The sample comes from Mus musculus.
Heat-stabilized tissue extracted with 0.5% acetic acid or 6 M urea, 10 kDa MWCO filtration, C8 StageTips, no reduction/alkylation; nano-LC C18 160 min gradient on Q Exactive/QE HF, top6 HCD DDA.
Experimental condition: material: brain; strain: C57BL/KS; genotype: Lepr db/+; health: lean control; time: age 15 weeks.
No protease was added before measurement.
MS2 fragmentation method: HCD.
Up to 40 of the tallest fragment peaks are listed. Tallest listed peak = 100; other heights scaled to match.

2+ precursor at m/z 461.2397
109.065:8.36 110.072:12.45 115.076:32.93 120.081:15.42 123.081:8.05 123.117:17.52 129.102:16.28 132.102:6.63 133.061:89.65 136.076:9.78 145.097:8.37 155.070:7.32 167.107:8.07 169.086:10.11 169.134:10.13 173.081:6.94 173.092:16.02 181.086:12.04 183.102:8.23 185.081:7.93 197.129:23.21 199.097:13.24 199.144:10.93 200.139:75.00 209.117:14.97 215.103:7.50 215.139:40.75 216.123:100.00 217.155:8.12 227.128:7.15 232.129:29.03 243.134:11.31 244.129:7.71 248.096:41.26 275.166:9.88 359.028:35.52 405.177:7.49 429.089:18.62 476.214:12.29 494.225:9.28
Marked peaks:
133.061: y1 +N
232.129: y2 +V
173.092: b2 +TA
244.129: b3 +A
494.225: b5 +SY
215.103: y2-NH3
476.214: b5-H2O
145.097: a2
136.076: Y immonium
Putative peptide: TAASYPVVN [0.99]
Modifications: none
Mass error: +4.9 ppm
Share of listed intensity explained: 24%
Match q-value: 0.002
Protein: Procathepsin L (Ctsl, P06797)
Stretches of unproven order: T1-A2, S4-Y5, P6-V7